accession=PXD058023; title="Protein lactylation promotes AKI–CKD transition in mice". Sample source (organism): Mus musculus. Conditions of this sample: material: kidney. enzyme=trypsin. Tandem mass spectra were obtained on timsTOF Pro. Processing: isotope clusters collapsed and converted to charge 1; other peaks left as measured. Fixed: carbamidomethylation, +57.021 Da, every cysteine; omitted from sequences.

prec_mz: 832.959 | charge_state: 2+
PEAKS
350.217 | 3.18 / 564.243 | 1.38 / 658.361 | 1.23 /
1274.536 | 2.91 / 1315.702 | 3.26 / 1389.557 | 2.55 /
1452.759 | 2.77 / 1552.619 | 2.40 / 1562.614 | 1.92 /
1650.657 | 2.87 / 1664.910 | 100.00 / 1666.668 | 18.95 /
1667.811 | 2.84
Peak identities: b3 at 350.217, y11++ at 658.361, y11 at 1315.702, y12 at 1452.759, precursor at 1664.910
Call: VLHPVVAK[hydroxyisobutyryl]ACIESR, 0.40; VLHLQENNIQTISR, 0.05
The fragments do not clearly separate these candidates.
Precursor neutral mass: 1663.903 Da